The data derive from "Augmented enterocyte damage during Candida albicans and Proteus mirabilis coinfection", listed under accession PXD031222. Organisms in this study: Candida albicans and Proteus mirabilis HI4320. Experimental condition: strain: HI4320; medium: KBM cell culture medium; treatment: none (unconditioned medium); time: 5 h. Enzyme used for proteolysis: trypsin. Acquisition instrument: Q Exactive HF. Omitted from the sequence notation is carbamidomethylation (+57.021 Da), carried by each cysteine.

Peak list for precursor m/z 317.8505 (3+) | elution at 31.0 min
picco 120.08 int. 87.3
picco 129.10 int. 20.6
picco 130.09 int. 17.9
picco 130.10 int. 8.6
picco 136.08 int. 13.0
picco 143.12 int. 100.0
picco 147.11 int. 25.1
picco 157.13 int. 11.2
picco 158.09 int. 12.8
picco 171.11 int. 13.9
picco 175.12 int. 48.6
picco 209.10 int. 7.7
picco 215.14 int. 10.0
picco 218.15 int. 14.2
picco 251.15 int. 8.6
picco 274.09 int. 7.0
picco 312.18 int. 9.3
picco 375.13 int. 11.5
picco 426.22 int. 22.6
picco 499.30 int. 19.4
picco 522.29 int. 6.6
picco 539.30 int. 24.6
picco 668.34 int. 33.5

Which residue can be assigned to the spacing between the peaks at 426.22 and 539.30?
Gap 113.08: leucine or isoleucine (L/I), residue mass 113.08.

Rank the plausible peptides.
LGIEINHR (0.99)

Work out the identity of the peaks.
175.12: y1
312.18: y2
426.22: y3
539.30: y4
668.34: y5
171.11: b2
158.09: y1-NH3
143.12: a2